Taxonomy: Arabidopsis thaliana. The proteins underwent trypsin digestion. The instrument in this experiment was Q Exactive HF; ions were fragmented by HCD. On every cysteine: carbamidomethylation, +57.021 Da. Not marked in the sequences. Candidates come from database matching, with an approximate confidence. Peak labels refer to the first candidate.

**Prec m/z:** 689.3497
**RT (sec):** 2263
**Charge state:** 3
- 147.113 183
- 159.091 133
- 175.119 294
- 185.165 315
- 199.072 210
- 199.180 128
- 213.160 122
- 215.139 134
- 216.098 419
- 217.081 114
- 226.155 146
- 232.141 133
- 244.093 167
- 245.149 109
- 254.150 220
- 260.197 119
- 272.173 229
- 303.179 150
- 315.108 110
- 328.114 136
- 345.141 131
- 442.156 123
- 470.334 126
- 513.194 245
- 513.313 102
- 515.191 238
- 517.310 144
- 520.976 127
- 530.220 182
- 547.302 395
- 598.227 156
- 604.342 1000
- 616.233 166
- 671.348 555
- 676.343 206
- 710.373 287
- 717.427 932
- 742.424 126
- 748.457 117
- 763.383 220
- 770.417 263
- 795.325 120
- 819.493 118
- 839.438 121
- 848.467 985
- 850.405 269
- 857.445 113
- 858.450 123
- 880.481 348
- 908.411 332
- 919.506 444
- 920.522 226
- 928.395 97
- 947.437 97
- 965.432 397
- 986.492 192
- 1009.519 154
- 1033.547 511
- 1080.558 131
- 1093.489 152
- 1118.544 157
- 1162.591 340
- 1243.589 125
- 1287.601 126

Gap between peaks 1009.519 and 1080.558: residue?
The observed gap, 71.039, agrees with the residue mass of alanine (A), 71.037.

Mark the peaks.
147.113 y1
671.348 b6
710.373 y6
742.424 a7
770.417 b7
839.438 b8-H2O
857.445 b8
858.450 b8 isotope
880.481 y8
986.492 b9
1009.519 y9
1080.558 y10
1243.589 b12

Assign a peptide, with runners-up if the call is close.
RTIDANVSEAEGIYSALEK
Estimated confidence: very strong, 98%
Likely also present: VIPGCAETFQDSSEFQPR [z=3] - y1 175.119, b2 213.160, y2 272.173, y4 547.302, y5 676.343, y7 850.405, y8 965.432, y9 1093.489